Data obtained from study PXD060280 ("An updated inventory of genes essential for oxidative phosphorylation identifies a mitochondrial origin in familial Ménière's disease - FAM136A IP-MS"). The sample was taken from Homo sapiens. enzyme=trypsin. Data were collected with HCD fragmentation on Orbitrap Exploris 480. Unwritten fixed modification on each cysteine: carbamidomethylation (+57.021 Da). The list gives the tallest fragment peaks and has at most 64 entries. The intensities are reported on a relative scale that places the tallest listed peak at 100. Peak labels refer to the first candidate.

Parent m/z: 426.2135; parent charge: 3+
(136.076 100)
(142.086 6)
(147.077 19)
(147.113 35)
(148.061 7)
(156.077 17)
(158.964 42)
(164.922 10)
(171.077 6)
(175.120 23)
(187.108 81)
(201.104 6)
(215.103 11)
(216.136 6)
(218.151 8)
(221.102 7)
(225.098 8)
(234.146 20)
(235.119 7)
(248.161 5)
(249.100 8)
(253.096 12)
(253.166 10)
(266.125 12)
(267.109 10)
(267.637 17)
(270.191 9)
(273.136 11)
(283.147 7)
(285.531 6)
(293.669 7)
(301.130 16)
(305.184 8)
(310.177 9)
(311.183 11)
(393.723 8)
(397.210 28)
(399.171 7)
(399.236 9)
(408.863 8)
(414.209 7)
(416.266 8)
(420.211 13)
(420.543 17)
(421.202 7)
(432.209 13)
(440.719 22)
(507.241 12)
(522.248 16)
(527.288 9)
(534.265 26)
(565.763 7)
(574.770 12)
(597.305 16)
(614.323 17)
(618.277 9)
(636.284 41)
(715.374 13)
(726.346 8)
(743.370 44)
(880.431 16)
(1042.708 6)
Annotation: 147.113 -> y(1) +K; 234.146 -> y(2) +S; 397.210 -> y(3) +Y; 534.265 -> y(4) +H; 267.637 -> y(4)^2+; 270.191 -> b(2) +LR; 399.236 -> b(3) +E; 527.288 -> b(4) +Q; 614.323 -> b(5) +S; 743.370 -> b(6) +E; 880.431 -> b(7) +H; 440.719 -> b(7)^2+; 522.248 -> b(8)^2+ +Y; 565.763 -> b(9)^2+ +S; 216.136 -> y(2)-H2O; 253.166 -> b(2)-NH3; 597.305 -> b(5)-NH3; 726.346 -> b(6)-NH3; 432.209 -> b(7)-NH3^2+; 715.374 -> a(6); 420.211 -> parent-H2O^3+; 420.543 -> parent-NH3^3+; 249.100 -> int. EH-H2O; 267.109 -> int. EH; 273.136 -> int. HY-CO; 301.130 -> int. HY; 414.209 -> int. REQ; 136.076 -> imm(Y)
Best match: LREQSEHYSK - confident, 99%
Mods: none | Molecular formula: C54H85N17O19 | Calculated mass: 1275.6208 Da | Error: -1.6 ppm | Share of listed intensity explained: 54% | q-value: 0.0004 | Protein: Serine/threonine-protein kinase MRCK alpha (CDC42BPA, Q5VT25) | Taxon: Homo sapiens | Order not fixed by the main ion series: L1-R2